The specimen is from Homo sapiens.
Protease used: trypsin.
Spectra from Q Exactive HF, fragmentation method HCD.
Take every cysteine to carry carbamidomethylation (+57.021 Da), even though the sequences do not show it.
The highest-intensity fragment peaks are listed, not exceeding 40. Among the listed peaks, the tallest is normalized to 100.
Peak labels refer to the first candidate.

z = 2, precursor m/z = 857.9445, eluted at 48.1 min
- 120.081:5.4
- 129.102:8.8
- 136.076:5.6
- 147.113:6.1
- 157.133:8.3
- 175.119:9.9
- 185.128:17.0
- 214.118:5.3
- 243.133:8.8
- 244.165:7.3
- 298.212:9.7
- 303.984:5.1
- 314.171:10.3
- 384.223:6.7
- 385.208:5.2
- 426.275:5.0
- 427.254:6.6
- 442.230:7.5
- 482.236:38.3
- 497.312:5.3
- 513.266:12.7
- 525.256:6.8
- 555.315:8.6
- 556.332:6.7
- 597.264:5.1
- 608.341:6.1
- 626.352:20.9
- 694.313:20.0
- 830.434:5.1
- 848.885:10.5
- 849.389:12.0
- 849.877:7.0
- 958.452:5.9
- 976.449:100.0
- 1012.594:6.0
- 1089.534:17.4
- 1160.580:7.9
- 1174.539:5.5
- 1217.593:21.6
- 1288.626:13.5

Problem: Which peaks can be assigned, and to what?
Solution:
mz,ion
175.119,y1+ +R
482.236,y4+ +SYG
597.264,y5+ +N(deam)
694.313,y6+ +P
976.449,y9+ +PNA
1089.534,y10+ +L
1160.580,y11+ +A
1217.593,y12+ +G
1288.626,y13+ +A
185.128,b2+ +AL
298.212,b3+ +L
427.254,b4+ +E
555.315,b6+ +AG
626.352,b7+ +A
608.341,b7-H2O+
157.133,a2+
243.133,int. LE
314.171,int. LEA
136.076,imm Y

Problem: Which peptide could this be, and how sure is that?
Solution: ALLEAGALPNAPN(deam)SYGR 99%